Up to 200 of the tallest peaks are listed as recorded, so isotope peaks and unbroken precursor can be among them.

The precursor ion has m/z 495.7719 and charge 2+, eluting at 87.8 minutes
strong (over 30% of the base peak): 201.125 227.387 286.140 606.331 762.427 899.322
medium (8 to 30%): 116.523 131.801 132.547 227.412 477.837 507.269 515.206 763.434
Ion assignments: [(507.27, "y4"), (606.33, "y5"), (762.43, "y7"), (286.14, "b3"), (201.13, "a2"), (763.43, "y7 13C")]
Hits:
1) DIGVVFGQR - 0.99
Modified residues: none; Monoisotopic mass: 989.5294 Da; Matched intensity: 58%; Source protein: ABC transporter, ATP-binding protein (SPD_0554, A0A0H2ZNT7); Position in protein: 98-106; Residues whose order the peaks leave open: D1-I2, F6-R9

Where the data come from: Taxon: Streptococcus pneumoniae D39. Cells grown in C+Y to OD600 0.2, detergent lysis and sonication, GFP-Trap pull-down; on-bead miST digestion (deoxycholate, chloroacetamide, Trypsin/LysC), SCX desalting; LC-MS/MS on Orbitrap Exploris 480. Recorded for this sample: strain: D39; material: cell lysate; medium: C+Y medium; time: exponential phase (OD600 0.2); extract: GFP-Trap pull-down. Protease for the digest: trypsin. Instrument: Orbitrap Exploris 480.